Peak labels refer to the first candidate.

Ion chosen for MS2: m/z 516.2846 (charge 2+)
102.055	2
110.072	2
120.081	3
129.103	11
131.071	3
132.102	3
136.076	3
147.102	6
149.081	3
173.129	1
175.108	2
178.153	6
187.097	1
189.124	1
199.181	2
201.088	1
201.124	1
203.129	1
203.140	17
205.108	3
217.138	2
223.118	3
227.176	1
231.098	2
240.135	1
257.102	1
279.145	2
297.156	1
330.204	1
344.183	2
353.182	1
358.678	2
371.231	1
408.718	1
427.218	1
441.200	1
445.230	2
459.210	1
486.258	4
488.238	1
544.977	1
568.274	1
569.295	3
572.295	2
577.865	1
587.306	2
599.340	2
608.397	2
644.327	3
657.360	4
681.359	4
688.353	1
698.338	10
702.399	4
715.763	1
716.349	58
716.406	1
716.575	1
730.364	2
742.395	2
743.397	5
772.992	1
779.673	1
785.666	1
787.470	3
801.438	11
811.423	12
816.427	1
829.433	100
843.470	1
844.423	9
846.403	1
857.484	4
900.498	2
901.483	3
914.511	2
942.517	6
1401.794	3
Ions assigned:
203.140: y2+ +LA
486.258: b4+
587.306: b5+ +T
716.349: b6+ +E
358.678: b6++
829.433: b7+ +L
942.517: b8+ +L
240.135: b2-H2O+
569.295: b5-H2O+
698.338: b6-H2O+
811.423: b7-H2O+
688.353: a6+
801.438: a7+
173.129: internal VT-CO
199.181: internal LL-CO
201.124: internal VT
227.176: internal LL
231.098: internal TE
344.183: internal TEL
459.210: internal EEVT
102.055: E immonium
Peptide: KEEVTELLA (confident, 99%)
Modified residues: none
Matched intensity: 63%
Cleavages seen: 5 of 8
Protein match: DNA-directed RNA polymerases I, II, and III subunit RPABC1 (POLR2E, P19388)
Position in protein: 153-161
Organism: Homo sapiens
Residues the ladder does not order: K1-V4

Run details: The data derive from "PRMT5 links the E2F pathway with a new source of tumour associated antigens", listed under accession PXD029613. The sample analysed here came from Homo sapiens. Conditions of this sample: strain: HCT116; material: colon cancer cells. Note that the peptides were measured with no protease digestion. The measurements were made on Orbitrap Fusion Lumos.